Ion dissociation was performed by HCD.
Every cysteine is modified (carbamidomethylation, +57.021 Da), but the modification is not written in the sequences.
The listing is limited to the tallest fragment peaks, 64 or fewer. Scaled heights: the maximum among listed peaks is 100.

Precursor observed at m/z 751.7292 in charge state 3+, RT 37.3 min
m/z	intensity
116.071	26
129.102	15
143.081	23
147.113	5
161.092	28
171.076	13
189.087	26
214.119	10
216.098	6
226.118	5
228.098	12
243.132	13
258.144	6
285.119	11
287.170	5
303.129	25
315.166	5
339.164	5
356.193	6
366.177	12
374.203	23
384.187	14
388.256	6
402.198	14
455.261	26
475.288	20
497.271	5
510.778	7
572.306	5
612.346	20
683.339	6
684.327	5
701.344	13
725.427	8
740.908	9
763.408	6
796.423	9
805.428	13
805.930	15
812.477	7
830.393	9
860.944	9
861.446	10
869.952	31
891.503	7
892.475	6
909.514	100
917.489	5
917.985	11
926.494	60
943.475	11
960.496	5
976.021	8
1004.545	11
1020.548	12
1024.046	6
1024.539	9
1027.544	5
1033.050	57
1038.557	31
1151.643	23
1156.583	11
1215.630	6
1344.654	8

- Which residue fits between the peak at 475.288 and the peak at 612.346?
  The match is histidine (H): gap 137.058, residue mass 137.059.

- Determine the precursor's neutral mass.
  Computed: 2252.166 Da. Method: (m/z − 1.00728) × 3.

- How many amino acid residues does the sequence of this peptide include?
  It has 21 residues.

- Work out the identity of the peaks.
  147.113 y_1 +K
388.256 y_3 +LQ
475.288 y_4 +S
612.346 y_5 +H
725.427 y_6 +L
909.514 y_8 +PS
455.261 y_8^2
1038.557 y_9 +E
1151.643 y_10 +I
740.908 y_13^2 +SNK
805.428 y_14^2 +E
869.952 y_15^2 +E
926.494 y_16^2 +L
976.021 y_17^2 +V
1004.545 y_18^2 +G
1033.050 y_19^2 +G
189.087 b_2 +ST
303.129 b_4 +GG
402.198 b_5 +V
1215.630 b_12
1344.654 b_13 +E
129.102 y_1-18
258.144 y_2-17
891.503 y_8-18
1020.548 y_9-18
510.778 y_9-18^2
796.423 y_14-18^2
860.944 y_15-18^2
861.446 y_15-17^2
917.489 y_16-18^2
917.985 y_16-17^2
1024.046 y_19-18^2
1024.539 y_19-17^2
171.076 b_2-18
228.098 b_3-18
285.119 b_4-18
384.187 b_5-18
497.271 b_6-18
161.092 a_2
374.203 a_5
214.119 int. GGV
216.098 int. TGG
243.132 int. LE
315.166 int. TGGV
805.930 y_14^2 isotope

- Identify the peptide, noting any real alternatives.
  #1 STGGVLEESNKIEPSLHSLQK (prob. 0.99)

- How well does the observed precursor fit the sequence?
  The expected m/z is 751.7289, making the error +0.4 ppm.

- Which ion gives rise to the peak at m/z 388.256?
  m/z 388.256 = y_3; the last 3 residues (LQK), charge 1+.

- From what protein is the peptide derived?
  Protein-lysine methyltransferase METTL21C (METTL21C, Q5VZV1), residues 37 to 57.